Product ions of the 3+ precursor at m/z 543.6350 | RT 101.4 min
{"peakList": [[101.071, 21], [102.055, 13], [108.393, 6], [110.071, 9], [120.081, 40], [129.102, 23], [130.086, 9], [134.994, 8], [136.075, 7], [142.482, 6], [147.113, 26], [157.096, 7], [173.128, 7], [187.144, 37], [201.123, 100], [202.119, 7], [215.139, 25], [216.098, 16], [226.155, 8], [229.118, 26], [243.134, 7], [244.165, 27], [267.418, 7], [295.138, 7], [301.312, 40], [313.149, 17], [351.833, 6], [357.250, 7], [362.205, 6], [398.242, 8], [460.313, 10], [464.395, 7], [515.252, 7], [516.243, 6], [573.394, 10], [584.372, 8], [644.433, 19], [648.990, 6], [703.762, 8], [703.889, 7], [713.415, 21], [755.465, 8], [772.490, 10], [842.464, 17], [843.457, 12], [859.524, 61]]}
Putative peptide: TLFPSQIEELNLPK - high
Elemental formula: C75H121N17O23
Mass error: +0.6 ppm
Explained intensity: 41%
Bond coverage: 8 of 13
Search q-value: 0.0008
Protein: Serine protease inhibitor A3K (Serpina3k, P07759)
Organism: Mus musculus
Precursor neutral mass: 1627.883 Da
Order not shown by the fragments: T1-L2, P4-I7, L10-N11
Fragment assignments: 120.081: immonium F; 187.144: a2; 244.165: y2; 147.113: y1; 215.139: b2; 129.102: y1-H2O; 101.071: immonium Q; 713.415: y6; 842.464: y7; 313.149: internal PSQ; 102.055: immonium E; 130.086: y1-NH3; 226.155: y2-H2O; 584.372: y5; 295.138: internal PSQ-H2O; 357.250: y3; 362.205: b3
Likely interfering peptide: DLSQALSLIK (2+, m/z 544.33): 229.118: b2; 460.313: y4; 573.394: y5; 644.433: y6; 772.490: y7; 859.524: y8

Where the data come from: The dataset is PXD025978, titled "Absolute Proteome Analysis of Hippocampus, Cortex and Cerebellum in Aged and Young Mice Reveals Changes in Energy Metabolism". Biological source: Mus musculus. Sample details: strain: C57BL/10J; extract: SDS lysate, MED FASP LysC and trypsin digest. Proteolysis: trypsin. The measurements used Q Exactive HF as the mass spectrometer and HCD for fragmentation.